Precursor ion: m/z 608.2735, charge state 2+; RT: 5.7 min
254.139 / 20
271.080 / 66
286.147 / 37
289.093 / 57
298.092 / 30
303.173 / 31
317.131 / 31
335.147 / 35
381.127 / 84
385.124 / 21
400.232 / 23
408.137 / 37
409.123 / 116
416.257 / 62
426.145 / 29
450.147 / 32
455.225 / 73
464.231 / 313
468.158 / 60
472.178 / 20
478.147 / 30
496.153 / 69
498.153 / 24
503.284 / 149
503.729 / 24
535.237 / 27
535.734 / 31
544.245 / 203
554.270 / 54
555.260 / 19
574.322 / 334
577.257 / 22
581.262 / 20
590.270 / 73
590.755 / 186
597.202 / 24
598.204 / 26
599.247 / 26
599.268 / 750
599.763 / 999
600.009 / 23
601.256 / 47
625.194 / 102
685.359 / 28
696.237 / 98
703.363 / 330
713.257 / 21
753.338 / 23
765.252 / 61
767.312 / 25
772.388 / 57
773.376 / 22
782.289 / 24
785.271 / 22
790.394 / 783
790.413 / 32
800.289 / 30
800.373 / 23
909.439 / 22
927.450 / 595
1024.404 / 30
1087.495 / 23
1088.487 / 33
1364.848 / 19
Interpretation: QC[+57.0215]HSEASLQR [99%]
Mods: carbamidomethylation on C2; Chemical formula: C47H78N18O18S; Error: -11.3 ppm; Share of listed intensity explained: 83%; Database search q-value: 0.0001; Residues the ladder does not order: Q9-R10
Fragment matches:
| m/z | ion |
|---|---|
| 303.173 | y(2) +QR |
| 416.257 | y(3) +L |
| 503.284 | y(4) +S |
| 574.322 | y(5) +A |
| 703.363 | y(6) +E |
| 790.394 | y(7) +S |
| 927.450 | y(8) +H |
| 464.231 | y(8)++ |
| 1087.495 | y(9) +C[+57.0215] |
| 544.245 | y(9)++ |
| 289.093 | b(2) +QC[+57.0215] |
| 426.145 | b(3) +H |
| 713.257 | b(6) +SEA |
| 800.289 | b(7) +S |
| 286.147 | y(2)-NH3 |
| 685.359 | y(6)-H2O |
| 772.388 | y(7)-H2O |
| 773.376 | y(7)-NH3 |
| 909.439 | y(8)-H2O |
| 455.225 | y(8)-H2O++ |
| 535.237 | y(9)-H2O++ |
| 535.734 | y(9)-NH3++ |
| 271.080 | b(2)-H2O |
| 408.137 | b(3)-H2O |
| 409.123 | b(3)-NH3 |
| 496.153 | b(4)-NH3 |
| 625.194 | b(5)-NH3 |
| 696.237 | b(6)-NH3 |
| 782.289 | b(7)-H2O |
| 1024.404 | b(9)-NH3 |
| 599.268 | precursor-H2O++ |
| 599.763 | precursor-NH3++ |
| 298.092 | C[+57.0215]H internal |
| 385.124 | C[+57.0215]HS internal |

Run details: Proteins were digested with trypsin. Instrument used: timsTOF Pro.